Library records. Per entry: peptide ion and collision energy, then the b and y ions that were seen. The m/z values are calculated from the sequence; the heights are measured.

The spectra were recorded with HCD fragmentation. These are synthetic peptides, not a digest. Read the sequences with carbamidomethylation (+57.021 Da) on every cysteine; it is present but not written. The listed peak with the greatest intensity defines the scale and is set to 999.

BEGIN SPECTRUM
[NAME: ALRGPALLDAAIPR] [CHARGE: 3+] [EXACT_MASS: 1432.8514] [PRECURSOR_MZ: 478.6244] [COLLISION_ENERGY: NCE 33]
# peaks
m/z 175.119, ab 75, id y1
m/z 185.128, ab 16, id b2
m/z 193.132, ab 5, id y3^2
m/z 248.156, ab 7, id b5^2
m/z 264.169, ab 9, id y5^2
m/z 272.172, ab 246, id y2
m/z 283.674, ab 28, id b6^2
m/z 321.682, ab 3, id y6^2
m/z 340.216, ab 48, id b7^2
m/z 341.230, ab 46, id b3
m/z 385.256, ab 203, id y3
m/z 396.758, ab 21, id b8^2
m/z 398.251, ab 17, id b4
m/z 454.272, ab 59, id b9^2
m/z 456.293, ab 464, id y4
m/z 489.790, ab 7, id b10^2
m/z 495.304, ab 37, id b5
m/z 527.330, ab 556, id y5
m/z 566.341, ab 491, id b6
m/z 642.357, ab 949, id y6
m/z 679.425, ab 999, id b7
m/z 681.914, ab 2, id y13^2
m/z 755.441, ab 139, id y7
m/z 792.509, ab 72, id b8
m/z 868.525, ab 7, id y8
m/z 907.536, ab 93, id b9
m/z 939.562, ab 3, id y9
m/z 978.573, ab 10, id b10
m/z 1049.610, ab 15, id b11
END SPECTRUM

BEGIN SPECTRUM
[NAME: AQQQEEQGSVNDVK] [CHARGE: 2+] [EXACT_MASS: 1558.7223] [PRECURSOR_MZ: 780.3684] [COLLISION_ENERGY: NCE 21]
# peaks
m/z 147.113, ab 172, id y1
m/z 200.103, ab 271, id b2
m/z 246.181, ab 194, id y2
m/z 328.162, ab 200, id b3
m/z 361.208, ab 103, id y3
m/z 456.220, ab 205, id b4
m/z 475.251, ab 252, id y4
m/z 585.263, ab 145, id b5
m/z 680.821, ab 999, id y12^2
m/z 714.305, ab 101, id b6
m/z 718.373, ab 325, id y7
m/z 842.364, ab 155, id b7
m/z 846.432, ab 191, id y8
m/z 975.474, ab 256, id y9
m/z 1104.517, ab 294, id y10
m/z 1232.575, ab 231, id y11
m/z 1314.556, ab 136, id b12
m/z 1360.634, ab 112, id y12
END SPECTRUM

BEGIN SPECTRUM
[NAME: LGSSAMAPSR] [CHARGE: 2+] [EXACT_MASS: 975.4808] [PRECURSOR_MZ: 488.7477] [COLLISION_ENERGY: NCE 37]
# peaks
m/z 171.113, ab 375, id b2
m/z 175.119, ab 364, id y1
m/z 258.145, ab 143, id b3
m/z 359.204, ab 524, id y3
m/z 416.214, ab 26, id b5
m/z 430.241, ab 705, id y4
m/z 561.281, ab 999, id y5
m/z 632.318, ab 696, id y6
m/z 719.350, ab 385, id y7
m/z 806.383, ab 315, id y8
m/z 863.404, ab 647, id y9
END SPECTRUM

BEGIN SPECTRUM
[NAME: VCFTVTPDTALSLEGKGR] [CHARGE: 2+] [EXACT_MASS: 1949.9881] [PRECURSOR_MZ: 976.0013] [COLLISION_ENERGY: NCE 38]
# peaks
m/z 175.119, ab 112, id y1
m/z 232.140, ab 92, id y2
m/z 260.106, ab 984, id b2
m/z 360.235, ab 33, id y3
m/z 407.175, ab 141, id b3
m/z 417.257, ab 456, id y4
m/z 508.222, ab 146, id b4
m/z 546.299, ab 89, id y5
m/z 607.291, ab 13, id b5
m/z 659.383, ab 89, id y6
m/z 746.416, ab 221, id y7
m/z 859.500, ab 119, id y8
m/z 930.537, ab 100, id y9
m/z 1031.584, ab 590, id y10
m/z 1146.611, ab 108, id y11
m/z 1243.664, ab 999, id y12
m/z 1344.712, ab 385, id y13
m/z 1443.780, ab 117, id y14
m/z 1544.828, ab 50, id y15
m/z 1691.896, ab 19, id y16
END SPECTRUM

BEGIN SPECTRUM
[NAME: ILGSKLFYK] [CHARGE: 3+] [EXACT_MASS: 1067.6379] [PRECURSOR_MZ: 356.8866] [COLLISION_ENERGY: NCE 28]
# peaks
m/z 147.113, ab 451, id y1
m/z 227.175, ab 98, id b2
m/z 284.197, ab 6, id b3
m/z 285.668, ab 6, id y4^2
m/z 310.176, ab 425, id y2
m/z 349.715, ab 139, id y5^2
m/z 393.231, ab 241, id y6^2
m/z 421.742, ab 999, id y7^2
m/z 457.245, ab 366, id y3
m/z 478.284, ab 565, id y8^2
m/z 499.324, ab 56, id b5
m/z 570.329, ab 461, id y4
m/z 698.424, ab 159, id y5
m/z 785.456, ab 133, id y6
m/z 842.477, ab 393, id y7
END SPECTRUM

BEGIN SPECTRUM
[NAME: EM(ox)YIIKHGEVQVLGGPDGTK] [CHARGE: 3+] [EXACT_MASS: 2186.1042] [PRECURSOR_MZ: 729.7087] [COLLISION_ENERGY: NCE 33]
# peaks
m/z 147.113, ab 117, id y1
m/z 248.160, ab 46, id y2
m/z 277.085, ab 292, id b2
m/z 305.182, ab 353, id y3
m/z 372.698, ab 27, id y8^2
m/z 420.209, ab 18, id y4
m/z 440.149, ab 130, id b3
m/z 486.261, ab 19, id y10^2
m/z 517.262, ab 176, id y5
m/z 535.796, ab 12, id y11^2
m/z 553.233, ab 52, id b4
m/z 559.271, ab 48, id b9^2
m/z 574.283, ab 249, id y6
m/z 608.805, ab 88, id b10^2
m/z 631.305, ab 999, id y7
m/z 666.317, ab 14, id b5
m/z 672.834, ab 74, id b11^2
m/z 697.357, ab 200, id y14^2
m/z 722.369, ab 44, id b12^2
m/z 744.389, ab 759, id y8
m/z 761.405, ab 114, id y15^2
m/z 817.947, ab 97, id y16^2
m/z 843.457, ab 377, id y9
m/z 874.489, ab 71, id y17^2
m/z 956.020, ab 106, id y18^2
m/z 971.516, ab 119, id y10
m/z 1070.584, ab 69, id y11
m/z 1117.535, ab 24, id b9
m/z 1199.627, ab 41, id y12
m/z 1216.603, ab 21, id b10
m/z 1256.648, ab 102, id y13
m/z 1393.707, ab 58, id y14
END SPECTRUM

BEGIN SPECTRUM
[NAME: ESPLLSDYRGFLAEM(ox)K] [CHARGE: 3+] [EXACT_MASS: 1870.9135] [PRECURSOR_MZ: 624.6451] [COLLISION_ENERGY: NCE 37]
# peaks
m/z 147.113, ab 610, id y1
m/z 217.082, ab 235, id b2
m/z 294.148, ab 999, id y2
m/z 314.135, ab 30, id b3
m/z 406.205, ab 44, id y7^2
m/z 423.191, ab 116, id y3
m/z 427.219, ab 41, id b4
m/z 484.255, ab 26, id y8^2
m/z 494.228, ab 230, id y4
m/z 540.303, ab 16, id b5
m/z 565.787, ab 890, id y9^2
m/z 607.312, ab 86, id y5
m/z 623.300, ab 101, id y10^2
m/z 633.312, ab 14, id b11^2
m/z 666.816, ab 497, id y11^2
m/z 723.358, ab 659, id y12^2
m/z 754.380, ab 18, id y6
m/z 779.900, ab 295, id y13^2
m/z 811.402, ab 183, id y7
m/z 828.427, ab 95, id y14^2
m/z 967.503, ab 18, id y8
m/z 1130.566, ab 48, id y9
m/z 1245.593, ab 18, id y10
m/z 1332.625, ab 62, id y11
m/z 1445.709, ab 39, id y12
END SPECTRUM

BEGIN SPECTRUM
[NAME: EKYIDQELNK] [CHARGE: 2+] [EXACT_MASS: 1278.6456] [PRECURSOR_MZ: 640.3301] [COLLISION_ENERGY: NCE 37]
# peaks
m/z 147.113, ab 368, id y1
m/z 258.145, ab 430, id b2
m/z 261.156, ab 999, id y2
m/z 374.240, ab 644, id y3
m/z 389.193, ab 11, id b6^2
m/z 421.208, ab 858, id b3
m/z 503.282, ab 329, id y4
m/z 511.761, ab 6, id y8^2
m/z 534.292, ab 92, id b4
m/z 575.809, ab 79, id y9^2
m/z 631.341, ab 409, id y5
m/z 746.368, ab 791, id y6
m/z 777.378, ab 42, id b6
m/z 859.452, ab 557, id y7
m/z 906.420, ab 36, id b7
m/z 1019.504, ab 10, id b8
m/z 1022.515, ab 575, id y8
m/z 1150.610, ab 7, id y9
END SPECTRUM

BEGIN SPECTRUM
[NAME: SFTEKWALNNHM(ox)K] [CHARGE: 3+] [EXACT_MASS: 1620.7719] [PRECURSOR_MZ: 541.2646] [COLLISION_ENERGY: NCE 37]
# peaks
m/z 147.113, ab 401, id y1
m/z 235.108, ab 999, id b2
m/z 294.148, ab 683, id y2
m/z 431.207, ab 234, id y3
m/z 515.250, ab 222, id y8^2
m/z 579.298, ab 152, id y9^2
m/z 659.293, ab 677, id y5
m/z 694.343, ab 384, id y11^2
m/z 772.377, ab 564, id y6
m/z 843.414, ab 848, id y7
m/z 850.409, ab 191, id b7
m/z 1029.493, ab 458, id y8
m/z 1157.588, ab 134, id y9
END SPECTRUM

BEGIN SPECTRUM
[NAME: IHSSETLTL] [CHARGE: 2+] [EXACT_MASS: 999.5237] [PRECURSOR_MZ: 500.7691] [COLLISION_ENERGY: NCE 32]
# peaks
m/z 132.102, ab 663, id y1
m/z 233.150, ab 999, id y2
m/z 251.150, ab 485, id b2
m/z 328.156, ab 40, id b6^2
m/z 338.182, ab 139, id b3
m/z 346.234, ab 12, id y3
m/z 384.698, ab 7, id b7^2
m/z 425.214, ab 35, id b4
m/z 435.222, ab 266, id b8^2
m/z 554.257, ab 197, id b5
m/z 655.305, ab 709, id b6
m/z 750.388, ab 337, id y7
m/z 768.389, ab 361, id b7
m/z 869.436, ab 99, id b8
END SPECTRUM